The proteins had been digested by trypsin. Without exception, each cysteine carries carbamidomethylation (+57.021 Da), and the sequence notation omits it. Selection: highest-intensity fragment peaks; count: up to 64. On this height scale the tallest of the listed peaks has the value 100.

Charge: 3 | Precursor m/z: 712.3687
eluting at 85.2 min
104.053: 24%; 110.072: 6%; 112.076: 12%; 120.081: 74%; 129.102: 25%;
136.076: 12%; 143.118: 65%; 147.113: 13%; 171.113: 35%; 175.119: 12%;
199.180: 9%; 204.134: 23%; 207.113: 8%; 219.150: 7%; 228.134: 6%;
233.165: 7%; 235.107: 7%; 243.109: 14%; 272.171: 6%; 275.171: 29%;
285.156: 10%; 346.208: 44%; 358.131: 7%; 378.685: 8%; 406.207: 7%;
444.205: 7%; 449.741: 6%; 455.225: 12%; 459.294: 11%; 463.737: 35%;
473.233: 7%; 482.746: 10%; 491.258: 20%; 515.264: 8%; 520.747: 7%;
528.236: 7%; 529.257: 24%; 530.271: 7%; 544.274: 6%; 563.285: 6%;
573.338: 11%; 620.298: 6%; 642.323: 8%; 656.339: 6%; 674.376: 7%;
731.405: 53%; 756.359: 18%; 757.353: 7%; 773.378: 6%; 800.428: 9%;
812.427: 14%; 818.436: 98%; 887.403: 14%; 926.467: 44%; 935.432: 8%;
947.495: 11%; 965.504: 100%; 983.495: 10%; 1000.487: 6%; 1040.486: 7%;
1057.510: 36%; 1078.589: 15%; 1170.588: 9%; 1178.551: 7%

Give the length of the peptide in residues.
20 residues.

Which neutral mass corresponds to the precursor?
2134.084 Da, from (m/z − 1.00728) × 3.

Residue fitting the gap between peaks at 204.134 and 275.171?
The step is 71.037; alanine (A) has residue mass 71.037 and matches it.

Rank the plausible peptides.
AVNQDKK[+27.9949]NMLFSGTNIAAGK (probable)

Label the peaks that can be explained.
104.053 [imm(M)]; 120.081 [imm(F)]; 129.102 [y1-H2O]; 143.118 [a2]; 147.113 [y1]; 171.113 [b2]; 204.134 [y2]; 207.113 [internal FS-CO]; 228.134 [internal NI]; 235.107 [internal FS]; 243.109 [internal NQ]; 275.171 [y3]; 285.156 [b3]; 346.208 [y4]; 455.225 [b8-NH3²⁺]; 459.294 [y5]; 463.737 [b8²⁺]; 515.264 [internal K[+27.9949]NML]; 520.747 [b9-NH3²⁺]; 528.236 [b5]; 529.257 [b9²⁺]; 573.338 [y6]; 656.339 [b6]; 674.376 [y7]; 731.405 [y8]; 773.378 [b14-NH3²⁺]; 800.428 [y9-H2O]; 812.427 [b7]; 818.436 [y9]; 926.467 [b8]; 947.495 [y10-H2O]; 965.504 [y10]; 1040.486 [b9-NH3]; 1057.510 [b9]; 1078.589 [y11]; 1170.588 [b10]

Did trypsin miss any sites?
After K6; 1 in total.